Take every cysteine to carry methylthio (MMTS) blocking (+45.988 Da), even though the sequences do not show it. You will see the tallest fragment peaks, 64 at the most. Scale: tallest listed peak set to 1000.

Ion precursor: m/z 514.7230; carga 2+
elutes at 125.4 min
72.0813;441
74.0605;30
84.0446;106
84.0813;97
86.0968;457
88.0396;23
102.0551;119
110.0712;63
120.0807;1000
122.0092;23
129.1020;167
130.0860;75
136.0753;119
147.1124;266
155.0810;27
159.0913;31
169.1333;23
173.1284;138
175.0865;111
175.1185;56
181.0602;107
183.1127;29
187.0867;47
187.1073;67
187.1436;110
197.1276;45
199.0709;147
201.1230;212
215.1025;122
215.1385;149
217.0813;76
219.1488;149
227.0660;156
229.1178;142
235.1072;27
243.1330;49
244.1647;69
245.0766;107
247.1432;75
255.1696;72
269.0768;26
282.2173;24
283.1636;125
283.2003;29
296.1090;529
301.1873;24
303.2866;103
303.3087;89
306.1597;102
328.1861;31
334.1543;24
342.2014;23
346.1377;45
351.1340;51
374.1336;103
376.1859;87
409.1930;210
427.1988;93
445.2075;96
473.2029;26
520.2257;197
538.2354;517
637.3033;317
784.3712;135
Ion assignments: [(147.1124, "y1+"), (296.1090, "y2+"), (409.1930, "y3+"), (538.2354, "y4+"), (637.3033, "y5+"), (784.3712, "y6+"), (245.0766, "b2+"), (129.1020, "y1-H2O+"), (130.0860, "y1-NH3+"), (520.2257, "y4-H2O+"), (227.0660, "b2-H2O+"), (374.1336, "b3-H2O+"), (473.2029, "b4-H2O+"), (102.0551, "a1+"), (217.0813, "a2+"), (201.1230, "VE-CO internal"), (215.1385, "EI-CO internal"), (219.1488, "FV-CO internal"), (229.1178, "VE internal"), (243.1330, "EI internal"), (247.1432, "FV internal"), (342.2014, "VEI internal"), (376.1859, "FVE internal"), (72.0813, "imm V"), (84.0446, "imm E-H2O"), (84.0813, "imm K-NH3"), (86.0968, "imm L/I"), (88.0396, "imm D"), (120.0807, "imm F")]
Hits:
- EDFVEICK (prob. 99%)
Precursor mass error: -3.9 ppm
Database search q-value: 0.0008
Protein: Multiple myeloma tumor-associated protein 2 homolog (Mmtag2, Q99LX5)
Position in protein: 97-104
Organism: Mus musculus
Precursor neutral mass: 1027.431 Da
Order not fixed by the main ion series: E1-D2

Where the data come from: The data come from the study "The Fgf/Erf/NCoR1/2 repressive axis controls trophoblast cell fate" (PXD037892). The origin of the sample is Mus musculus. Experimental condition: strain: TSGFP trophoblast stem cell line; material: trophoblast stem cells; genotype: Tbl1x-3xFlag overexpression; treatment: PD0325901; dose: 3 µM; extract: anti-FLAG co-immunoprecipitation of nuclear extract, on-bead digest; method: Q Exactive HF. The digesting enzyme was trypsin. The data were collected using HCD fragmentation.